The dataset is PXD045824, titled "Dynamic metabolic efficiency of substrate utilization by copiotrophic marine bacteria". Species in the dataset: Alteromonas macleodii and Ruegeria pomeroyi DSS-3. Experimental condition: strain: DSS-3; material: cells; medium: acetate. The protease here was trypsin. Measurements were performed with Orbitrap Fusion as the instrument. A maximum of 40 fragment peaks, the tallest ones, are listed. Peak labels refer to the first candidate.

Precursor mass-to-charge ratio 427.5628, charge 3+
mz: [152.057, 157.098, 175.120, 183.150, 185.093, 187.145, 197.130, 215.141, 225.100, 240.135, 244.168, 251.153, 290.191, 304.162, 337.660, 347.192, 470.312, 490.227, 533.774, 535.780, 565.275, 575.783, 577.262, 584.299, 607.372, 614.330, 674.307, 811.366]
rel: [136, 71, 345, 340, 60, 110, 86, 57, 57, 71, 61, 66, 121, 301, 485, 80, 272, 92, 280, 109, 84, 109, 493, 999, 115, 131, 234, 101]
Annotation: int(PS-CO) 157.098; y1 175.120; int(PS) 185.093; a2 187.145; b2-H2O 197.130; b2 215.141; y2 304.162; y6^2+ 337.660; b4 470.312; y4 490.227; y9^2+ 533.774; y10-NH3^2+ 575.783; y5 577.262; y10^2+ 584.299; b5 607.372; y6 674.307; y7 811.366
Rank 1: ITVRHPSGEER, almost certain
PTMs: none
Chemical formula: C53H89N19O18
Mass error: +2.6 ppm
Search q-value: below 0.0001
Protein: Sarcosine oxidase, alpha subunit family (SPO1746, Q5LSM1)
Residues: 381-391
Organism: Ruegeria pomeroyi
Observed mass: 1279.667 Da